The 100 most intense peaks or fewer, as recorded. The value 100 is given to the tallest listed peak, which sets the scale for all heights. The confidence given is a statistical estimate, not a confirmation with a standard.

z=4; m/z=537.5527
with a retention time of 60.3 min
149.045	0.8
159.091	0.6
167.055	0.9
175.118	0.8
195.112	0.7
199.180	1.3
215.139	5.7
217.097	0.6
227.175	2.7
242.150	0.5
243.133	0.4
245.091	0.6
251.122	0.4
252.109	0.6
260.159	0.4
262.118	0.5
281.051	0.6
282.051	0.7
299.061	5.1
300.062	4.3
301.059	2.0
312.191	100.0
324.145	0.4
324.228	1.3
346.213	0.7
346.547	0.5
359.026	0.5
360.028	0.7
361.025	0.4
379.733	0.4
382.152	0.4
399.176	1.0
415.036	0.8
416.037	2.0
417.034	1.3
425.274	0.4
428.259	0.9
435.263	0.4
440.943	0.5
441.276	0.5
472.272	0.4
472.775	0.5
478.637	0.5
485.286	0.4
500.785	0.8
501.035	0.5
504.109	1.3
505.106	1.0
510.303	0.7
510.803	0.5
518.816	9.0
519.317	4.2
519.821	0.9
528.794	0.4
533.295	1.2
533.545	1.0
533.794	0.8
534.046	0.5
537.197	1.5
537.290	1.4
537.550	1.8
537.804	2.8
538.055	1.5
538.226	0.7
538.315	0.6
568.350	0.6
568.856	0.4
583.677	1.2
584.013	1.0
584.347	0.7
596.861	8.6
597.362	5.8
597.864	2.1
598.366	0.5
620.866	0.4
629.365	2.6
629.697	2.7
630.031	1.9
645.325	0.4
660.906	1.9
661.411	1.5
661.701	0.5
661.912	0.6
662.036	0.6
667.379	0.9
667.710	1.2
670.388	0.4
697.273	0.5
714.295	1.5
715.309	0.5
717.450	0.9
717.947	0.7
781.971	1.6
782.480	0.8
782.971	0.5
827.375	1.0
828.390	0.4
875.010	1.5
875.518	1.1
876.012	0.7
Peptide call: FNHWELKGVPIRLEVGPR
ID confidence: probable
Alternatives: nothing close
PTMs: none; Chemical formula: C100H155N29O24; Error: +0.8 ppm; Matched intensity: 35%; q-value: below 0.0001; Source protein: Bifunctional glutamate/proline--tRNA ligase (EPRS1, P07814); Residues: 1355-1372; Observed mass: 2146.182 Da
Explained peaks: [(175.12, "y1"), (428.26, "y4"), (670.39, "y6"), (518.82, "y9^2"), (346.21, "y9^3"), (568.35, "y10^2"), (596.86, "y11^2"), (660.91, "y12^2"), (440.94, "y12^3"), (717.45, "y13^2"), (478.64, "y13^3"), (781.97, "y14^2"), (875.01, "y15^2"), (583.68, "y15^3"), (629.37, "y16^3"), (472.27, "y16^4"), (667.38, "y17^3"), (500.79, "y17^4"), (262.12, "b2"), (399.18, "b3"), (714.30, "b5"), (827.38, "b6"), (510.30, "y9-17^2"), (245.09, "b2-17"), (382.15, "b3-17"), (697.27, "b5-17"), (533.30, "prec-17^4"), (537.55, "prec^4"), (159.09, "immonium W"), (346.55, "y9^3 M+1"), (441.28, "y12^3 M+1"), (501.04, "y17^4 M+1"), (510.80, "y9-17^2 M+1"), (519.32, "y9^2 M+1"), (519.82, "y9^2 M+2"), (533.55, "prec-17^4 M+1"), (533.79, "prec-17^4 M+2"), (534.05, "prec-17^4 M+3"), (537.80, "prec^4 M+1"), (538.06, "prec^4 M+2"), (568.86, "y10^2 M+1"), (584.01, "y15^3 M+1"), (584.35, "y15^3 M+2"), (597.36, "y11^2 M+1"), (597.86, "y11^2 M+2"), (598.37, "y11^2 M+3"), (629.70, "y16^3 M+1"), (630.03, "y16^3 M+2"), (661.41, "y12^2 M+1"), (661.91, "y12^2 M+2"), (667.71, "y17^3 M+1"), (717.95, "y13^2 M+1"), (782.48, "y14^2 M+1"), (875.52, "y15^2 M+1"), (876.01, "y15^2 M+2")]

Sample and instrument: Taxon: Homo sapiens. Recorded for this sample: strain: HEK293; material: cell lysate; extract: GFP-Trap affinity pull-down. Proteins were proteolysed with trypsin. Instrument: Q Exactive HF-X; fragmentation: HCD.